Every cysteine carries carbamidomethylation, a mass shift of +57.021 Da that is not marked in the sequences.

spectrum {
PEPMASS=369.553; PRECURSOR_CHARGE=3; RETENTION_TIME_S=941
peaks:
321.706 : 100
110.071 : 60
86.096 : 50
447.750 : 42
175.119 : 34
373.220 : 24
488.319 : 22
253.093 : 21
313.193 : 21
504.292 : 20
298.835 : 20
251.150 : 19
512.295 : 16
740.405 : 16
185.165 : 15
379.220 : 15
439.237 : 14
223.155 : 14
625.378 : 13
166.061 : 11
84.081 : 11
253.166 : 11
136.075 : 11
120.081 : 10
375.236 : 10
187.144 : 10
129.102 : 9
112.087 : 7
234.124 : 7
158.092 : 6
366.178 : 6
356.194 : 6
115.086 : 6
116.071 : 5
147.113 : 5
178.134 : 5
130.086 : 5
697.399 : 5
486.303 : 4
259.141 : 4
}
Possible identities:
  VLHDLRPTR (firm, 99%)
Modifications: none
Chemical formula: C48H83N17O13
Theoretical neutral mass: 1105.6356 Da
Intensity explained: 79%
Bonds covered: 6 of 8
Source protein: non-specific serine/threonine protein kinase (TGME49_313180, S8GC60)
Position in protein: 825-833
Order not fixed by the main ion series: L5-R6, P7-T8
Peak annotations: 86.10 is imm L/I | 110.07 is imm H | 112.09 is imm R-NH3 | 158.09 is y1-NH3 | 175.12 is y1 | 185.17 is a2 | 223.16 is LH-CO internal | 251.15 is LH internal | 253.09 is HD internal | 259.14 is y2-NH3 | 298.84 is y7+++ | 313.19 is y5-NH3++ | 321.71 is y5++ | 356.19 is y3-NH3 | 366.18 is LHD internal | 373.22 is y3 | 379.22 is y6++ | 439.24 is y7-NH3++ | 447.75 is y7++ | 504.29 is y8++ | 512.30 is y4-NH3 | 625.38 is y5-NH3 | 740.41 is y6-NH3

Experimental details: Sample: Toxoplasma gondii ME49. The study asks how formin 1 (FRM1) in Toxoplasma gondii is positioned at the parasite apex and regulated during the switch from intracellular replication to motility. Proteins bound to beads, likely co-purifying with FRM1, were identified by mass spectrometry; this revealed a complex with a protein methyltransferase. Enzyme: trypsin. The mass spectrometer used for acquisition was Orbitrap Eclipse.